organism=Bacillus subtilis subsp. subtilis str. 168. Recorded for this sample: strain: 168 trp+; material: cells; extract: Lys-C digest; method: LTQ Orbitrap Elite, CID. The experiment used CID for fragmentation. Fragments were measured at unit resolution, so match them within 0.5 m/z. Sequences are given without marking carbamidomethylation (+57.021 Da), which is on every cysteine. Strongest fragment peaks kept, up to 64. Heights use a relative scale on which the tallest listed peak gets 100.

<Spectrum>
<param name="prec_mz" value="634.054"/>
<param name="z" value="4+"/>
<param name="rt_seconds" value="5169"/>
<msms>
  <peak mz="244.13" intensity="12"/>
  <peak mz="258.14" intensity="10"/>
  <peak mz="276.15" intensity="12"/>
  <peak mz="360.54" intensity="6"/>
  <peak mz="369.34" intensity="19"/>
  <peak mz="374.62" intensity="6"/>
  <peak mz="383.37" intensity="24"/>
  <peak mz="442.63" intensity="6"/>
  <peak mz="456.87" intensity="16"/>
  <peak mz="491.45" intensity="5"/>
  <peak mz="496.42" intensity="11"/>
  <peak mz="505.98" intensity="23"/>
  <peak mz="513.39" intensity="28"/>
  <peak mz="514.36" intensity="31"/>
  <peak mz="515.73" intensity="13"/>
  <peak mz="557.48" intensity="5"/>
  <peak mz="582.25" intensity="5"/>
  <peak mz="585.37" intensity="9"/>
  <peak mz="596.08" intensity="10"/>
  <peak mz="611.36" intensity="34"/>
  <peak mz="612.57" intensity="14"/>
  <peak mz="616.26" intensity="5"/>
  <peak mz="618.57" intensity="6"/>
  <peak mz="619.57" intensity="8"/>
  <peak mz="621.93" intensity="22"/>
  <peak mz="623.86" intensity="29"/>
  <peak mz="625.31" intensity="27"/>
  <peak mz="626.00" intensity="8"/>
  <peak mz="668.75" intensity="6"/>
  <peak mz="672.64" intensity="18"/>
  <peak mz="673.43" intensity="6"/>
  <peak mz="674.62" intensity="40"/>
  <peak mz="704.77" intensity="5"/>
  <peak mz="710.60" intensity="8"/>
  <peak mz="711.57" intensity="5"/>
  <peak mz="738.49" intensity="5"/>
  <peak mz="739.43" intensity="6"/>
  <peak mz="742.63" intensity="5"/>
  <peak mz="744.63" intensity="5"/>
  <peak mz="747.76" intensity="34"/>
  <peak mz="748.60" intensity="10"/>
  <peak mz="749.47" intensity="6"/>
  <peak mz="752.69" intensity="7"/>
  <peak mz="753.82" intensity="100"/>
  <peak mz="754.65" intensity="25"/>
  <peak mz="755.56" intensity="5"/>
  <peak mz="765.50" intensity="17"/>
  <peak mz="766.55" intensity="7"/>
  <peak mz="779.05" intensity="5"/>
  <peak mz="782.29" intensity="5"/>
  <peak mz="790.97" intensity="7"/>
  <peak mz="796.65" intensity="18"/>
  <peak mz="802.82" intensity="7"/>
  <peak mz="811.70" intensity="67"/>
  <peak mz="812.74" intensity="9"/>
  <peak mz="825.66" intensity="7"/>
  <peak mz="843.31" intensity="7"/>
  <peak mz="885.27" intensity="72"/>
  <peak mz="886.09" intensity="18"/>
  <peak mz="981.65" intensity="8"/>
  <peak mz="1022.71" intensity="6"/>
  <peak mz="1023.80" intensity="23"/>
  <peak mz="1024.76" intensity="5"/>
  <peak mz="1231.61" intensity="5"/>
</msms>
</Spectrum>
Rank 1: (carb)-RAIEDHFDYSPELERNLEEK
Estimated confidence: 0.80
Not ruled out: n/a
Observed mass: 2532.187 Da
Matched peaks: 276.15 is y2 | 672.64 is y11^2+ | 811.70 is y13^2+ | 885.27 is y14^2+ | 674.62 is y16^3+ | 513.39 is b4 | 765.50 is b6 | 383.37 is b6^2+ | 456.87 is b7^2+ | 514.36 is b8^2+ | 596.08 is b9^2+ | 752.69 is b12^2+ | 710.60 is b17^3+ | 796.65 is b19^3+ | 258.14 is y2-18 | 611.36 is b5-17 | 753.82 is y12^2+ or b18^3+ | 766.55 is b6 isotope